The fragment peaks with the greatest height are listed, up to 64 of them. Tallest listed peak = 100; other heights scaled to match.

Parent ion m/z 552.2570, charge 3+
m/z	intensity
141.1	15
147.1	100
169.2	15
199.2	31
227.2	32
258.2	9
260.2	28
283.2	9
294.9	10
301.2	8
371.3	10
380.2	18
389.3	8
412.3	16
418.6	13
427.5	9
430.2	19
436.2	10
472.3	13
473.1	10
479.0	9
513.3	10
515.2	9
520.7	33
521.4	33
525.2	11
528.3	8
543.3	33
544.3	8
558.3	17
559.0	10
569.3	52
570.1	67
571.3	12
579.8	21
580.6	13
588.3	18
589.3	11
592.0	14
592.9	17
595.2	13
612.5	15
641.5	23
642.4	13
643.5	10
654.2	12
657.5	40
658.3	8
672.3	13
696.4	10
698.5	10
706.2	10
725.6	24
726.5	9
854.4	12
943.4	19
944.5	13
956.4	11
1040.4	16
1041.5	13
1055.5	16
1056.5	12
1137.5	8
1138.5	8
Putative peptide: GDKEIEESARC[Trioxidation]EIK, probability 0.90
Modifications: trioxidation on C11 | Formula: C65H111N19O29S | Bond coverage: 10 of 13 | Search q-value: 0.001 | Source protein: Titin (TTN, Q8WZ42) | Protein positions: 24589-24602 | Protein's organism: Homo sapiens | Measured neutral mass: 1653.749 Da | Residues whose order the peaks leave open: G1-K3, S8-A9
Identified fragments:
147.1  y1
260.2  y2
283.2  b3-H2O
301.2  b3
371.3  y3-H2O
389.3  y3
430.2  b4
525.2  b5-H2O
543.3  b5
544.3  b5+i
558.3  b10²⁺
654.2  b6-H2O
672.3  b6
696.4  y5
698.5  b12²⁺
854.4  y7

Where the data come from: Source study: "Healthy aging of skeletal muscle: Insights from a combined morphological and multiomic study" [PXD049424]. The sample was obtained from Homo sapiens. Cryosections lysed in SDS buffer with sonication, reduced (TCEP), alkylated (IAA), S-Trap trypsin digestion; nano-LC C18 120 min gradient, DIA acquisition on Orbitrap with iRT standards; MaxQuant library-based LFQ. Sample conditions: material: skeletal muscle biopsy; clinical group: healthy (no neuromuscular disorder); extract: whole tissue protein lysate, tryptic digest. Proteolysis: trypsin. Acquired on Orbitrap Fusion Lumos with HCD. Fragment m/z values are accurate only to about 0.5.